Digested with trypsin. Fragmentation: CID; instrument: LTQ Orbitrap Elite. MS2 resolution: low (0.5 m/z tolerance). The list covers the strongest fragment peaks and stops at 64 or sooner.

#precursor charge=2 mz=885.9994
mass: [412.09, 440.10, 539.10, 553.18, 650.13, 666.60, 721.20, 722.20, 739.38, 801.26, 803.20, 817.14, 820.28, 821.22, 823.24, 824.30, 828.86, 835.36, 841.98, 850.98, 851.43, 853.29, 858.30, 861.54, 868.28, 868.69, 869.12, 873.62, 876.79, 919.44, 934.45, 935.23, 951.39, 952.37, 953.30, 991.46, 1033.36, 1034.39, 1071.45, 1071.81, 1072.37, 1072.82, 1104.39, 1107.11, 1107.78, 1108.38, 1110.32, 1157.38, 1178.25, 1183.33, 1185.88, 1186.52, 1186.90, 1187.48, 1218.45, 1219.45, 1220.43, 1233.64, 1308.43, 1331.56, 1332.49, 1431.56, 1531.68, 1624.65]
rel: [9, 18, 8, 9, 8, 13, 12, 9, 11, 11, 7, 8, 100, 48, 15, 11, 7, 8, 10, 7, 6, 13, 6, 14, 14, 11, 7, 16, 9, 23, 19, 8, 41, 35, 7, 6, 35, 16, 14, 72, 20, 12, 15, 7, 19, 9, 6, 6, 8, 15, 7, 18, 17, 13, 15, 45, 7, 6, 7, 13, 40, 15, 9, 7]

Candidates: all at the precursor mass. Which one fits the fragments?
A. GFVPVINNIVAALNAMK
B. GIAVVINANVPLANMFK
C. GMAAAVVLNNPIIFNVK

B

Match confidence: secure, 99%
Fragment assignments: 412.09 (a5) | 440.10 (b5) | 539.10 (y4) | 553.18 (b6) | 650.13 (b7-NH3) | 721.20 (b8-NH3) | 801.26 (y15++) | 803.20 (y7-NH3) | 820.28 (y7) | 821.22 (y7 isotope) | 835.36 (b9-NH3) | 876.79 (precursor-H2O++) | 919.44 (y8) | 934.45 (b10-NH3) | 951.39 (b10) | 1033.36 (y9) | 1034.39 (y9 isotope) | 1104.39 (y10) | 1218.45 (y11) | 1331.56 (y12) | 1624.65 (b16)